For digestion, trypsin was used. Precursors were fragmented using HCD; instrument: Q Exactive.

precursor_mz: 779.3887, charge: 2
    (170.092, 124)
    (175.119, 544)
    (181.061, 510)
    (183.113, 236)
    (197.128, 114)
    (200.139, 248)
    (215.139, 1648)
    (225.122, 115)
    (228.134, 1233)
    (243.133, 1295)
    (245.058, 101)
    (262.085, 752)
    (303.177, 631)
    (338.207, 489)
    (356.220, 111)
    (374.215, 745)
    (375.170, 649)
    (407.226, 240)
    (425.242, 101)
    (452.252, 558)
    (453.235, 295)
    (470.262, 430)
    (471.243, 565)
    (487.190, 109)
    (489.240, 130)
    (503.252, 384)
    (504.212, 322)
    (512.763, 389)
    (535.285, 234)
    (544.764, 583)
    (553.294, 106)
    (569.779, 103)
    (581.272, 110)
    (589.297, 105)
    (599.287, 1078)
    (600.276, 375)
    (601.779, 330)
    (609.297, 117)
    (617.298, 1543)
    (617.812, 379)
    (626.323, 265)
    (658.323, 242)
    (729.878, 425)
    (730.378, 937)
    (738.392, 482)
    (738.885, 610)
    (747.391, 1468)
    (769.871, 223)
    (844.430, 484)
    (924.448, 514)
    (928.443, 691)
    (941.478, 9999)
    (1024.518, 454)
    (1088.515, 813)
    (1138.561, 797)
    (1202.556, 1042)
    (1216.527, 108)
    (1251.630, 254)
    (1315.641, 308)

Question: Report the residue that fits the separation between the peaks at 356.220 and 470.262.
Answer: With a residue mass of 114.043, asparagine (N) matches the gap of 114.042.

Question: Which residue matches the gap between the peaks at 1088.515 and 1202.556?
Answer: Peak-to-peak difference 114.041; matches asparagine (N), residue mass 114.043.

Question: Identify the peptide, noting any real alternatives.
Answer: {"EILNM(ox)PNLNEAQR": "almost certain"}

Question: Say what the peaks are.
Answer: 175.119 -> y1, 200.139 -> int(LN-CO), 215.139 -> a2, 225.122 -> b2-H2O, 228.134 -> int(LN), 243.133 -> b2, 262.085 -> int(NM(ox)), 303.177 -> y2, 338.207 -> b3-H2O, 356.220 -> b3, 374.215 -> y3, 375.170 -> int(LNM(ox)), 452.252 -> b4-H2O, 453.235 -> b4-NH3, 470.262 -> b4, 471.243 -> y8^2, 503.252 -> y4, 512.763 -> y9-CH4SO^2, 544.764 -> y9^2, 553.294 -> b5-CH4SO, 569.779 -> y10-CH4SO^2, 589.297 -> a5, 599.287 -> b5-H2O, 600.276 -> b5-NH3, 601.779 -> y10^2, 617.298 -> b5, 626.323 -> y11-CH4SO^2, 658.323 -> y11^2, 730.378 -> y6, 747.391 -> prec-CH4SO^2, 844.430 -> y7, 924.448 -> b8-NH3, 941.478 -> b8, 1024.518 -> y9-CH4SO, 1088.515 -> y9, 1138.561 -> y10-CH4SO, 1202.556 -> y10, 1315.641 -> y11